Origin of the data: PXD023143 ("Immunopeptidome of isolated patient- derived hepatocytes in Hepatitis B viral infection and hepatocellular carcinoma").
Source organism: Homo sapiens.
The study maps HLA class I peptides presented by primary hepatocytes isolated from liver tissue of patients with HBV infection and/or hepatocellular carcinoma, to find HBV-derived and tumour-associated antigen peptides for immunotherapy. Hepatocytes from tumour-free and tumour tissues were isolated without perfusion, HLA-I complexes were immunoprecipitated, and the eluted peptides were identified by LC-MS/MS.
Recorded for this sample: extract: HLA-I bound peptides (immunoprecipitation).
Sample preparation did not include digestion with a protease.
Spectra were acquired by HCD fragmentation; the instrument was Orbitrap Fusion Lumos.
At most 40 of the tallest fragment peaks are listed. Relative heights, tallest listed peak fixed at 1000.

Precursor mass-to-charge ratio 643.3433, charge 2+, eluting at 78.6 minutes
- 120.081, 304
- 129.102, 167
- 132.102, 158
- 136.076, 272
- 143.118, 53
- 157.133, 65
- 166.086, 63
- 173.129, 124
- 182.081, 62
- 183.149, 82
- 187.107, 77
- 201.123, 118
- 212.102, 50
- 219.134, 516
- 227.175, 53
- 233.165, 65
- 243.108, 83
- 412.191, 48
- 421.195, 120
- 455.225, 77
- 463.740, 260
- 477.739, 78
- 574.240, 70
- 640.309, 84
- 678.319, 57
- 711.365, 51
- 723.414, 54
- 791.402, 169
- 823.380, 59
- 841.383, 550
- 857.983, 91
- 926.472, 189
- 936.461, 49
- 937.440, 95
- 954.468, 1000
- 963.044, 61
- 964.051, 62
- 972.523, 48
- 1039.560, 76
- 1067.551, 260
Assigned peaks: 132.102 is y1, 136.076 is immonium Y, 201.123 is y2-H2O, 219.134 is y2, 227.175 is internal-II, 412.191 is b7-H2O++, 421.195 is b7++, 477.739 is b8++, 640.309 is b5, 678.319 is internal-PEHISN, 823.380 is b7-H2O, 841.383 is b7, 926.472 is a8, 936.461 is b8-H2O, 937.440 is b8-NH3, 954.468 is b8, 1039.560 is a9, 1067.551 is b9
ID: YPEHISNIISL
Certainty: 99%
Also possible: nothing close
Mods: none
Monoisotopic mass: 1284.6714 Da
Precursor error: +0.5 ppm
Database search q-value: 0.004